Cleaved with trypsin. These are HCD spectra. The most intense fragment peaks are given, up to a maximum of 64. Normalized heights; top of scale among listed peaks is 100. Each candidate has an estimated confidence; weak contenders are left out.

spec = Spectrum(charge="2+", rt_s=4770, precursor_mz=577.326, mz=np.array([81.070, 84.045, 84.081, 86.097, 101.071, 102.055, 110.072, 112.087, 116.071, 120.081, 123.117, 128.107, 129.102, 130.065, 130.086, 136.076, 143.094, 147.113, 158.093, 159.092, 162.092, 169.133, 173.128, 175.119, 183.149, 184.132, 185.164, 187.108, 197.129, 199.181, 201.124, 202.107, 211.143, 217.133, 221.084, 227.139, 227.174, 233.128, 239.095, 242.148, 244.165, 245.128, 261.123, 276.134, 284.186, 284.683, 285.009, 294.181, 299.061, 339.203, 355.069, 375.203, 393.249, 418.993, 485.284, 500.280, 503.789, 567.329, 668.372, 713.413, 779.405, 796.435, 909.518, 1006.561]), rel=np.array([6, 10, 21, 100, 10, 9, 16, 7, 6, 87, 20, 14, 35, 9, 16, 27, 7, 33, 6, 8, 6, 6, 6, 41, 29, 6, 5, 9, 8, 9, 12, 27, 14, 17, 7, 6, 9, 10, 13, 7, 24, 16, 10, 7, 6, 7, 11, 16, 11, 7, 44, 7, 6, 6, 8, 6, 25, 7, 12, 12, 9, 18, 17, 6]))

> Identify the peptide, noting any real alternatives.
FPLQFQVFK
Probability correct: 99%

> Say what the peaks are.
- 84.045: imm Q-NH3
- 84.081: imm K-NH3
- 86.097: imm L/I
- 101.071: imm Q
- 120.081: imm F
- 129.102: y1-H2O
- 130.086: y1-NH3
- 147.113: y1
- 217.133: a2
- 245.128: b2
- 294.181: y2
- 339.203: int. PLQ
- 375.203: int. FQV
- 393.249: y3
- 503.789: y8++
- 668.372: y5
- 779.405: y6-NH3
- 796.435: y6
- 909.518: y7

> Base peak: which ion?
m/z 86.097 is imm L/I: the immonium ion of leucine or isoleucine.